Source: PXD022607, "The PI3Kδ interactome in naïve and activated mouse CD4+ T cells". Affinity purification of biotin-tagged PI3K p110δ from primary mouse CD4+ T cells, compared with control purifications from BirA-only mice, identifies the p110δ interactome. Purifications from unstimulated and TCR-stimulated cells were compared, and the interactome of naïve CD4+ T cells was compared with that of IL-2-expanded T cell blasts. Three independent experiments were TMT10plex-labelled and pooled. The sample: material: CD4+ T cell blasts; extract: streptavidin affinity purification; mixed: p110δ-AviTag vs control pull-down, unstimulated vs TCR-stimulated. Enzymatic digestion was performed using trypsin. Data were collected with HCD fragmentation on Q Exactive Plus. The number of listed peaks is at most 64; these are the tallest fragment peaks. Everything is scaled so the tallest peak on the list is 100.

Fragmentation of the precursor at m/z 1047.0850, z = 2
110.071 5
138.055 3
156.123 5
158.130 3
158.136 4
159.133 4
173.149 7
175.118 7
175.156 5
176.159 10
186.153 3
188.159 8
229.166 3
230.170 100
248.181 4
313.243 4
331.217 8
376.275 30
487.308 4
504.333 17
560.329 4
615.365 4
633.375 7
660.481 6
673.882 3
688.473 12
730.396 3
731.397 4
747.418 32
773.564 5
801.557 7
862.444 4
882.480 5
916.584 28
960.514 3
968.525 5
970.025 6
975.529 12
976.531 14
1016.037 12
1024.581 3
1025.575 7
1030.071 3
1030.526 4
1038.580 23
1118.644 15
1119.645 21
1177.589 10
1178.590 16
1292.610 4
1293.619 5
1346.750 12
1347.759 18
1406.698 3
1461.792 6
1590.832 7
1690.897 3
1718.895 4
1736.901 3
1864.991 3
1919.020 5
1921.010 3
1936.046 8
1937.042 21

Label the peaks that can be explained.
- y1 +K(tmt), 376.275
- y2 +Q, 504.333
- y3 +E, 633.375
- y4 +N, 747.418
- y5 +D, 862.444
- y6 +L, 975.529
- y8 +SD, 1177.589
- y9 +D, 1292.610
- b1 +(tmt)-T, 331.217
- b2 +K(tmt), 688.473
- b3 +I, 801.557
- b4 +D, 916.584
- b6 +SD, 1118.644
- b8 +LD, 1346.750
- b8^2+, 673.882
- y2-NH3, 487.308
- y3-H2O, 615.365
- y4-NH3, 730.396
- a2, 660.481
- a3, 773.564
- p-NH3^2+, 1038.580
- cleaved tag, 230.170
- y6 M+1, 976.531
- b6 M+1, 1119.645
- y9 M+1, 1293.619
- b8 M+1, 1347.759

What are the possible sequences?
(tmt)-TK(tmt)IDSDLDNEQK(tmt) (0.99)

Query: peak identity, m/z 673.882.
The annotation at m/z 673.882 is b8^2+, which stands for the first 8 residues (TKIDSDLD), charge 2+.

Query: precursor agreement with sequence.
The calculated value is m/z 1047.0883, and the resulting error is -3.2 ppm.

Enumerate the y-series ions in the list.
y1, y2, y3, y4, y5, y6, y8 and y9.

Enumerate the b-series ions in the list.
b1, b2, b3, b4, b6 and b8.